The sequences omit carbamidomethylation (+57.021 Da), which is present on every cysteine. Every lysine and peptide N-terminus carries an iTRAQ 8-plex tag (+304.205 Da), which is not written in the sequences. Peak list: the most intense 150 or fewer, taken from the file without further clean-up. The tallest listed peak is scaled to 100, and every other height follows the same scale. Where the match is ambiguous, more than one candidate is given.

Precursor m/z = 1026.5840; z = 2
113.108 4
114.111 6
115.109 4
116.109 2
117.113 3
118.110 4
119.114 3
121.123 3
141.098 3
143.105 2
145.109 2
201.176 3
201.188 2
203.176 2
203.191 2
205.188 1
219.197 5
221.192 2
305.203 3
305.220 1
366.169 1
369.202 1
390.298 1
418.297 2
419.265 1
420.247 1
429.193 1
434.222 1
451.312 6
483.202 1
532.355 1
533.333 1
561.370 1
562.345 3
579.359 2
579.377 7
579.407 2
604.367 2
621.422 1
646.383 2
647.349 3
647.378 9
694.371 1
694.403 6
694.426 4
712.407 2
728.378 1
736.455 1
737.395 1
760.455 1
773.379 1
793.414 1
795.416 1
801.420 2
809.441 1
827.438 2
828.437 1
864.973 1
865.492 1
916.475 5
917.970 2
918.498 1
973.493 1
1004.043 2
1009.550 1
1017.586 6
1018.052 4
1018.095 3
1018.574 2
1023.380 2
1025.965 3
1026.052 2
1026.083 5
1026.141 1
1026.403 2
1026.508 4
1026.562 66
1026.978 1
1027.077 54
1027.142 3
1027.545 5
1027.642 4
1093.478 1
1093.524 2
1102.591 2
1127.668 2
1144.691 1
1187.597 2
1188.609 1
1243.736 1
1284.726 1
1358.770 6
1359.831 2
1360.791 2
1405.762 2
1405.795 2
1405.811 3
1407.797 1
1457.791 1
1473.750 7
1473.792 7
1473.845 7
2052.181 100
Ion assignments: y1 +K 451.31; y2 +Q 579.38; y3 +D 694.40; y4 +D 809.44; y9 1405.80; b1 +I 418.30; b3 +ND 647.38; b4 +I 760.46; b8 1243.74; b9 +D 1358.77; b10 +D 1473.79; b10++ 737.40; b11++ +Q 801.42; y2-H2O 561.37; y2-NH3 562.35; b10-H2O++ 728.38; a1 390.30; prec-H2O++ 1017.59; prec-NH3++ 1018.05; reporter ion 113.11; reporter ion 114.11; reporter ion 115.11; reporter ion 116.11; reporter ion 117.11; reporter ion 118.11; reporter ion 119.11; prec-H2O++ iso1 1018.10
Leading candidate: INDIRVEVDDQK (confidence 99%)
Modified residues: only the fixed ones
Error: +3.0 ppm
Matched intensity: 20%
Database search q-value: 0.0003
Order not fixed by the main ion series: N2-D3, R5-V8

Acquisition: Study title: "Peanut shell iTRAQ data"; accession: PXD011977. Organism(s): Arachis hypogaea. Digestion: trypsin. Which instrument? TripleTOF 5600.